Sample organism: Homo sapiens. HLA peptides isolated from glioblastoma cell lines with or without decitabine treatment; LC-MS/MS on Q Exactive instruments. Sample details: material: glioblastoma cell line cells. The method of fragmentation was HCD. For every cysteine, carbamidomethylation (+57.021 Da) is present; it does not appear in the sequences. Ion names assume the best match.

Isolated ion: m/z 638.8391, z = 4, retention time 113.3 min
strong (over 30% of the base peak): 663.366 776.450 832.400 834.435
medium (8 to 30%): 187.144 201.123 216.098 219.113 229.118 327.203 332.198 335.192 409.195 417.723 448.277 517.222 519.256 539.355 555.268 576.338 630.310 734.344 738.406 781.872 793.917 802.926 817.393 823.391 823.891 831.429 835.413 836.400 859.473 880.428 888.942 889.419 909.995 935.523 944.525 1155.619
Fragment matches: 335.19 (y3); 448.28 (y4); 576.34 (y5); 663.37 (y6); 776.45 (y7); 738.41 (y13^2); 802.93 (y14^2); 859.47 (y15^2); 910.00 (y16^2); 519.26 (b4); 734.34 (b6); 781.87 (b13^2); 832.40 (b14^2); 555.27 (b14^3); 888.94 (b15^2); 793.92 (y14-H2O^2); 409.20 (b7-H2O^2); 823.39 (b14-H2O^2); 823.89 (b14-NH3^2); 880.43 (b15-NH3^2); 201.12 (int(LS)); 216.10 (int(SQ))
Putative IDs:
* NKEFSQTLENEKNTLLSQISTK	secure
Modified residues: none
Precursor mass error: +5.6 ppm
Share of listed intensity explained: 70%
Bonds covered: 12 of 21
Protein match: Golgin subfamily B member 1 (GOLGB1, Q14789)
Position in protein: 1859-1880
Measured neutral mass: 2551.327 Da
Stretches of unproven order: N1-F4, S5-Q6, N10-N13, S20-K22